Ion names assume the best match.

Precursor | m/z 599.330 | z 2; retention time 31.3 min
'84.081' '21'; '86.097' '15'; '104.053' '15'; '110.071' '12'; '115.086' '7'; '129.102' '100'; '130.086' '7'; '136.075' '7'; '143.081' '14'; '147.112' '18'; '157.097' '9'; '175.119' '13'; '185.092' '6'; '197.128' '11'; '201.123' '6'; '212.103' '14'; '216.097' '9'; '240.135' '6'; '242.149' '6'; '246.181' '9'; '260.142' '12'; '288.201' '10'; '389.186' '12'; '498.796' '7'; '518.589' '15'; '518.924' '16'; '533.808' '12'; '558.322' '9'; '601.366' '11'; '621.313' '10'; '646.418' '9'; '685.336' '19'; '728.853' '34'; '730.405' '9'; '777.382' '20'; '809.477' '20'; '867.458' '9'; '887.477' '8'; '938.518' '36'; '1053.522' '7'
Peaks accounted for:
147.112  y1 +K
246.181  y2 +V
646.418  y6
809.477  y7 +Y
938.518  y8 +E
533.808  y9^2+ +K
260.142  b2 +MK
389.186  b3 +E
129.102  y1-H2O
130.086  y1-NH3
84.081  immonium K-NH3
86.097  immonium L/I
104.053  immonium M
136.075  immonium Y
ID: MKEYSITVVK (prob. 99%)
PTMs: none; Monoisotopic mass: 1196.6475 Da; Explained intensity: 50%; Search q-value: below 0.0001; Precursor neutral mass: 1196.645 Da; Order taken from the database: S5-V8

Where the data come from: The sample was taken from Maribacter sp. MAR_2009_72. Recorded for this sample: strain: MAR_2009_72 (DSM 29384); material: cells; medium: HaHa_100V with 0.3 g/L casamino acids; treatment: galactose; dose: 2 g/L; time: harvest at OD600 0.25. Proteins were proteolysed with trypsin. The instrument in this experiment was Q Exactive HF; ions were fragmented by HCD.